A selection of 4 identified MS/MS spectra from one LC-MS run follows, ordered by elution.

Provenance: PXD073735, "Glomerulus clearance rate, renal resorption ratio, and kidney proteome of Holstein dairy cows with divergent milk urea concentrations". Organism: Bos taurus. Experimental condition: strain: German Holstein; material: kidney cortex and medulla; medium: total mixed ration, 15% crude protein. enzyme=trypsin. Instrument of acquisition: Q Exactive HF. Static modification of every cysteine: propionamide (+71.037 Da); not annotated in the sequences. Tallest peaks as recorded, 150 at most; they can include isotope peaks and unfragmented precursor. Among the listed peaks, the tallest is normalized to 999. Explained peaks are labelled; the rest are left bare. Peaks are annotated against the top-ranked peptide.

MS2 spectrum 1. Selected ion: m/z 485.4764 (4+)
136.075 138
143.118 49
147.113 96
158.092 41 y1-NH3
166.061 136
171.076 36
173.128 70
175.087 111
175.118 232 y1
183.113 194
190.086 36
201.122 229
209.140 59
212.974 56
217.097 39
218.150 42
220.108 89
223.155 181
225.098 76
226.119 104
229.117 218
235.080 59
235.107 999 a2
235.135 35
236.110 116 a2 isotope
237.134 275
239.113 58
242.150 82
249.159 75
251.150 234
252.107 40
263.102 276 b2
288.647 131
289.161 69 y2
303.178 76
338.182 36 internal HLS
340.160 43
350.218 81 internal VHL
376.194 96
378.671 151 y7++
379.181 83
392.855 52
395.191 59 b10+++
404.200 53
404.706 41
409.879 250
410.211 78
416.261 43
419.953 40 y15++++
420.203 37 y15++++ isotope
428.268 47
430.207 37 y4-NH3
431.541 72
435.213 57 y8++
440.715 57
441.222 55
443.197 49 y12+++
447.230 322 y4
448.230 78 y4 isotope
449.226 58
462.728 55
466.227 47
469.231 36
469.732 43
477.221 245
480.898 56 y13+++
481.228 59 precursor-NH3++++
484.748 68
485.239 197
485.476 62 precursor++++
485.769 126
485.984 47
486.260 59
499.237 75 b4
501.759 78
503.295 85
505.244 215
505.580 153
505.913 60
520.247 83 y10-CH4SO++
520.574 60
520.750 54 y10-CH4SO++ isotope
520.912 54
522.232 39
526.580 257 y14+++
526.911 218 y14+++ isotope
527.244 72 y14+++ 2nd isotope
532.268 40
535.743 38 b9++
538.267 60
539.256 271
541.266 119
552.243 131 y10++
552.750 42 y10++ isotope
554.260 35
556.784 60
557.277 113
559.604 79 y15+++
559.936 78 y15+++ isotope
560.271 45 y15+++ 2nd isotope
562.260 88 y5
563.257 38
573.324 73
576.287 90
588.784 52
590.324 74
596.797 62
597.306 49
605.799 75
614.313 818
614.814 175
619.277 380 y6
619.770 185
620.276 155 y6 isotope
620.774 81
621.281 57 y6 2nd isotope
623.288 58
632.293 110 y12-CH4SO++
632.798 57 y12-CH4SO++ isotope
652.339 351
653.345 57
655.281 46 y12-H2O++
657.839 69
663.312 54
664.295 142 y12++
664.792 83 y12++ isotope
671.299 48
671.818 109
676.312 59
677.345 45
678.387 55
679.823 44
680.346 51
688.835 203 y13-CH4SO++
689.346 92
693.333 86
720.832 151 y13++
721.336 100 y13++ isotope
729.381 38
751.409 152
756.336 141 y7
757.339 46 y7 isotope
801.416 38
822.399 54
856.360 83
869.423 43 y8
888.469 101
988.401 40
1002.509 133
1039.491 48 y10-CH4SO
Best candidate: DFVHLSHSM(ox)LHGDGTNR [almost certain]

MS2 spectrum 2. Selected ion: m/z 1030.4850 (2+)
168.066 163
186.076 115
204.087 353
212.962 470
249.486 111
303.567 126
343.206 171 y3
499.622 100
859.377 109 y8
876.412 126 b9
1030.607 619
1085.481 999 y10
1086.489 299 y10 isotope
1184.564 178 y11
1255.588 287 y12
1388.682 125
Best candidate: VSGISM(ox)DVAVPEDTGQDPAR [highly likely]

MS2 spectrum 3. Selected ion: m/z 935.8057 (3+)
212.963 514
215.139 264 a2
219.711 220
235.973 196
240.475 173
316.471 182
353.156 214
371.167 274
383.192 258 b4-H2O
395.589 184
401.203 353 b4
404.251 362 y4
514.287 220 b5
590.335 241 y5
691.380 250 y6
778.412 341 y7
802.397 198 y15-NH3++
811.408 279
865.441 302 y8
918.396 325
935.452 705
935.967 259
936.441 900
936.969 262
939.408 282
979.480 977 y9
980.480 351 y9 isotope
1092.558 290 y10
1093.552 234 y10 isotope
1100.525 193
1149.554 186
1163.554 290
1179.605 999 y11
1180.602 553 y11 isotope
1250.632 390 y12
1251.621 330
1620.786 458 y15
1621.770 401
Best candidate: ELSALGSDTTPLPSWASLNSSTWGSLK [highly likely]

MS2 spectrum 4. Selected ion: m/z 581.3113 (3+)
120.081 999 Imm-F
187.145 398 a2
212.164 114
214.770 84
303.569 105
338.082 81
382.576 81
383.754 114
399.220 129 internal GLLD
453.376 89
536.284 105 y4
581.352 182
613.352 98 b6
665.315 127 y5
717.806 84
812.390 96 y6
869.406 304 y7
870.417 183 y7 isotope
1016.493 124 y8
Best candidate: TIGLLDIFGFENFQK [highly likely]